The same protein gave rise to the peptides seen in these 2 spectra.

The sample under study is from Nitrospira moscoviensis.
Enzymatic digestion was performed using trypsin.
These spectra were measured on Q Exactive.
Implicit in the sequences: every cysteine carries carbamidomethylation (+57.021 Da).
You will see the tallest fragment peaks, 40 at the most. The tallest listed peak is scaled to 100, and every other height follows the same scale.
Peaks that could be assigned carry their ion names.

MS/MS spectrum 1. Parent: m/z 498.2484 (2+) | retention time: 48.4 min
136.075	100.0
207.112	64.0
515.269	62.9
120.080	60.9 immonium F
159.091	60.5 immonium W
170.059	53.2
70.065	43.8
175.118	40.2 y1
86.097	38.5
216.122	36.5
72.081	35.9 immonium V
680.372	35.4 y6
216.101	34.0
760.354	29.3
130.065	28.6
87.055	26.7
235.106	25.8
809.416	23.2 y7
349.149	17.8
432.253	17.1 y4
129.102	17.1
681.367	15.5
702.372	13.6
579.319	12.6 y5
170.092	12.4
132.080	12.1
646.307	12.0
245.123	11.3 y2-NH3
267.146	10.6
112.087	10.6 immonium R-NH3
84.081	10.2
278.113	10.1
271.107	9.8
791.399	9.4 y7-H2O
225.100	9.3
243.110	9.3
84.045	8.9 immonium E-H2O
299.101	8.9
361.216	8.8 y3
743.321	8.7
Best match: WETFAVSR [high, 99%]
Another precursor seems to contribute: AYNMPGWR (2+, m/z 497.73): b2 235.11, b3 349.15, y4 515.27, y5 646.31, y6 760.35

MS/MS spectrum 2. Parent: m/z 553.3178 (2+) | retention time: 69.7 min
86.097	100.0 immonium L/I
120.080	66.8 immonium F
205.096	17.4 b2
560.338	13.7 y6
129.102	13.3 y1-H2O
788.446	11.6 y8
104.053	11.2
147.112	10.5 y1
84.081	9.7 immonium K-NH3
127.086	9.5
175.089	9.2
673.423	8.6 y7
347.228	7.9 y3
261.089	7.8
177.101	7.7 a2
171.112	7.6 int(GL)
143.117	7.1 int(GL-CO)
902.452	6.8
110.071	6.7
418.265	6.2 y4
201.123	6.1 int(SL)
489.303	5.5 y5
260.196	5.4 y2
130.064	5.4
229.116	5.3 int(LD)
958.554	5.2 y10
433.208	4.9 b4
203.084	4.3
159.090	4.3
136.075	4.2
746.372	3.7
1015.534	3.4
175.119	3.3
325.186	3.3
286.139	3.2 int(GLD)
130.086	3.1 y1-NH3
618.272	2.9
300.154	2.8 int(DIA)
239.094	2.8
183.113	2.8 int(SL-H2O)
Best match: FGLDIAAASLK [fairly high, 90%]

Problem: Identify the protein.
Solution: Aminopeptidase (NITMOv2_0271, A0A0K2G701).

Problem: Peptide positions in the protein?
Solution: FGLDIAAASLK (281-291), WETFAVSR (397-404).

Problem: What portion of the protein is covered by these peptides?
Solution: Of 901 residues, they cover 19 (2%).